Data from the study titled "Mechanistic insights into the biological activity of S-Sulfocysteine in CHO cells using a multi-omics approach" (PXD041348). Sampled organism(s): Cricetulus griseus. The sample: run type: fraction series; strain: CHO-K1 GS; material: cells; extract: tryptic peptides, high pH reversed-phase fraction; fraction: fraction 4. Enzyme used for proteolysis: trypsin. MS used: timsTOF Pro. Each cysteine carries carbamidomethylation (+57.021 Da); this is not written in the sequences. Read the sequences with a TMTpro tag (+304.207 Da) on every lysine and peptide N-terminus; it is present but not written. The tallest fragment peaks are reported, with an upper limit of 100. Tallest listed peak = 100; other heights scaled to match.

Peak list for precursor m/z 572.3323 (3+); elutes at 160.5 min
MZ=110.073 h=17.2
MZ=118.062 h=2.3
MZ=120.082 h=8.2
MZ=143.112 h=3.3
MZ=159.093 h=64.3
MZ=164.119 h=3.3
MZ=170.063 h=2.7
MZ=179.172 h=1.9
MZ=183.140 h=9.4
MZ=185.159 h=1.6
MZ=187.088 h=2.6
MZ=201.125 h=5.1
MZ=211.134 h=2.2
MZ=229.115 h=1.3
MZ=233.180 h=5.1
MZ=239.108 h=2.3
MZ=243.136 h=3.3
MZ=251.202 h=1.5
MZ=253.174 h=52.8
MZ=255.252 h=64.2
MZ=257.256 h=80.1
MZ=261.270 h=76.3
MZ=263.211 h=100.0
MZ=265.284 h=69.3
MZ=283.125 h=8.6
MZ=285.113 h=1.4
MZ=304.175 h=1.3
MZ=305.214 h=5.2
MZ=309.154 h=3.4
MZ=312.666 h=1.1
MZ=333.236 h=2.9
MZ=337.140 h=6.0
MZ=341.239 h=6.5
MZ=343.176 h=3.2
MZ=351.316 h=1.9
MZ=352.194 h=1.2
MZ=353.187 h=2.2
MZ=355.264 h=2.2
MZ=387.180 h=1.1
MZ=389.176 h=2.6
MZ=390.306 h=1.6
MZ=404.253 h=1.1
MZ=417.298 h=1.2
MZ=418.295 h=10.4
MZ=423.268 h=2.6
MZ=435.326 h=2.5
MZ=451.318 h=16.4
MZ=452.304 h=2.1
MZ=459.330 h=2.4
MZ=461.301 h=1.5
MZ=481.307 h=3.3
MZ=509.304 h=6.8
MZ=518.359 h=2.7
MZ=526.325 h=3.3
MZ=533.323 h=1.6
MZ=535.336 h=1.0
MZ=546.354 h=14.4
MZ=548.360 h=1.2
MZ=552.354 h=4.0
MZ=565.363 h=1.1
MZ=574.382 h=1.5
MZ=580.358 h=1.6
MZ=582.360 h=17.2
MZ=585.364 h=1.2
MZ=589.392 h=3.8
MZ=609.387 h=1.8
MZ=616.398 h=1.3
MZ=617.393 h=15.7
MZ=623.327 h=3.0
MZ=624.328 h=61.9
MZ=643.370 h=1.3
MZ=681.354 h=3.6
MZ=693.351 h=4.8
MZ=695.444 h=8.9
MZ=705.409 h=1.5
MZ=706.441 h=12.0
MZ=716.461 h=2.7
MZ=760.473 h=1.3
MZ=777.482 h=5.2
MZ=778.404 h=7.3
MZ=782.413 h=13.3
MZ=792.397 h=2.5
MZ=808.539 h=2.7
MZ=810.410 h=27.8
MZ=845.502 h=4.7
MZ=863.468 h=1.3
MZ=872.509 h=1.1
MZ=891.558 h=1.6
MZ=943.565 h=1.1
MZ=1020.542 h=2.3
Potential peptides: {"GFDWPLLMK": "very strong, 99%"}
PTMs: only the fixed ones
Error: -1.3 ppm
Neutral mass: 1713.975 Da
Residues the ladder does not order: G1-F2, P5-L6
Ions assigned: 120.08 -> imm. F, 159.09 -> imm. W, 305.21 -> cleaved tag, 451.32 -> y_1, 481.31 -> a_2, 509.30 -> b_2, 582.36 -> y_2, 624.33 -> b_3, 695.44 -> y_3, 782.41 -> a_4, 792.40 -> b_4-H2O, 810.41 -> b_4, 1020.54 -> b_6
Probable co-eluting peptide: LQAVEVVITHLAPGTK/4 at m/z 571.85, with 546.35 -> b_2, 609.39 -> y_3, 617.39 -> b_3, 706.44 -> y_4, 716.46 -> b_4, 777.48 -> y_5, 845.50 -> b_5